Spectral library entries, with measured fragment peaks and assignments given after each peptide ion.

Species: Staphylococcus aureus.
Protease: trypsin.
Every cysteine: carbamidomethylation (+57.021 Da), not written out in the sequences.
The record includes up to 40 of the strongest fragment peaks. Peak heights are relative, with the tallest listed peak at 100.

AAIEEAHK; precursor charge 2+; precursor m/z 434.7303
86.097   100 "imm(L/I)"
98.985   97
115.087   49 "a2"
210.951   42
613.296   34 "y5"
143.082   31 "b2"
363.694   21 "y6 2+"
726.380   16 "y6"
484.254   15 "y4"
157.134   15 "internal-AI-CO"
208.954   15
284.173   15 "y2"
129.103   14 "y1-H2O"
84.082   13 "imm(K-NH3)"
212.948   12
68.173   12
120.081   11
595.286   10 "y5-H2O"
399.212   10 "y7 2+"
147.114   9 "y1"
110.072   9 "imm(H)"
355.213   9 "y3"
322.917   8
243.135   7 "internal-IE"
130.087   7 "y1-NH3"
416.212   7
159.077   6
467.189   6 "internal-EEAH"
185.129   5 "internal-AI"
131.082   5
76.997   5
215.140   5 "internal-IE-CO"
562.283   5
266.162   5 "y2-H2O"
425.714   5
466.241   4 "y4-H2O"
209.104   4 "internal-AH"
398.697   4
256.166   4 "b3"
275.209   4
Certainty: 0.99

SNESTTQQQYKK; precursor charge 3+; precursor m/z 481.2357
129.103   100 "y1-H2O"
202.082   81 "b2"
461.014   75
147.113   71 "y1"
748.359   64
556.292   53 "y9 2+"
130.087   48 "y1-NH3"
252.037   48
115.051   42
512.777   39 "y8 2+"
157.061   38
275.210   37 "y2"
923.495   37 "y7"
185.165   36
185.055   34 "b2-NH3"
374.682   33
270.003   30
566.331   28 "y4"
822.445   28 "y6"
694.388   26 "y5"
210.025   26
612.309   26 "y10-H2O 2+ isotope"
220.926   25
269.957   25
101.072   25 "imm(Q)"
611.810   24 "y10-H2O 2+"
620.811   24 "y10 2+"
418.204   23
206.301   20
386.971   20
472.723   20
235.041   20
462.250   20 "y7 2+"
237.660   20
411.723   20 "y6 2+"
189.087   19 "internal-ST"
129.111   19
161.117   19
143.248   18
189.010   18
Certainty: 0.99

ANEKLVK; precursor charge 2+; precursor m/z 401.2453
129.103   100 "y1-H2O"
86.097   93 "imm(L/I)"
84.081   82 "imm(K-NH3)"
147.113   64 "y1"
130.087   46 "y1-NH3"
68.410   38
530.293   35
344.218   31
418.997   30
257.043   29
70.066   28
365.726   23 "y6 2+"
244.165   21
72.082   20 "imm(V)"
186.088   20 "b2"
175.120   19
187.072   17
169.061   17 "b2-NH3"
141.066   15
246.182   15 "y2"
442.664   14
110.072   14
616.401   12 "y5"
97.717   12
573.330   12
357.213   10 "y6-NH3 2+"
487.363   10 "y4"
159.077   10
655.388   9 "b6"
258.145   9
392.727   9 "precursor-NH3 2+"
556.312   8 "b5"
478.657   8
383.726   8
240.135   8
101.108   8 "imm(K)"
71.086   7
60.045   7
443.225   7 "b4"
315.133   7 "b3"
Certainty: 0.99